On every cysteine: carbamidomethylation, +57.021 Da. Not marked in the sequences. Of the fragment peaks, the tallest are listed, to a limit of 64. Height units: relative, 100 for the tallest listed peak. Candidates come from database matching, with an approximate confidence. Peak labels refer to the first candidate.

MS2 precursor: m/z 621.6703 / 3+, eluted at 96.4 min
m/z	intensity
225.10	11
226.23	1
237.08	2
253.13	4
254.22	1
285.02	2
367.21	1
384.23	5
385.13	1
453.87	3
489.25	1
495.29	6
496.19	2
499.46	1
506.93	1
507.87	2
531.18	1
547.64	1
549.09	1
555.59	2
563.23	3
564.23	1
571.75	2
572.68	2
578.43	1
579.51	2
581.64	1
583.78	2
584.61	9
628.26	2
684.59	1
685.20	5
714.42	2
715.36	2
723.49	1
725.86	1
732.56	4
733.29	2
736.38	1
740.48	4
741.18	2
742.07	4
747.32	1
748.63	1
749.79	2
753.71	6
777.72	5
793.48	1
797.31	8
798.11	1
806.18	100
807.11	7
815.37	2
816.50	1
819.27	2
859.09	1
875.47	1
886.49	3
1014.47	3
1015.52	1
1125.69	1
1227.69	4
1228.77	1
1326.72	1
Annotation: 384.23 y3 | 815.37 y7 | 886.49 y8 | 1014.47 y10 | 806.18 y16^2+ | 253.13 b2 | 495.29 b5 | 453.87 b9^2+ | 225.10 a2 | 385.13 y3 iso1 | 496.19 b5 iso1 | 816.50 y7 iso1 | 1015.52 y10 iso1
Best candidate: [Delta:H(2)C(2)]-LLGGQLLQGAATSKDVHE
Est. probability: 75%
Neutral mass: 1861.989 Da

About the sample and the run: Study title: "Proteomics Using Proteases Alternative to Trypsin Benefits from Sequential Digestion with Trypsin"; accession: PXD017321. Biological source: Schizosaccharomyces pombe OY26. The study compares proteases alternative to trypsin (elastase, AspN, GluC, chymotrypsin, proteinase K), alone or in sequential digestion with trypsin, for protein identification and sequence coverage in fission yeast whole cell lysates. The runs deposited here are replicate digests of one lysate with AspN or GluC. Sample conditions: strain: oy26; material: whole cell lysate; extract: in-gel digest with GluC. Peptides were produced with Glu-C as the protease. Instrument: LTQ Orbitrap Elite, CID. Fragments were measured at unit resolution, so match them within 0.5 m/z.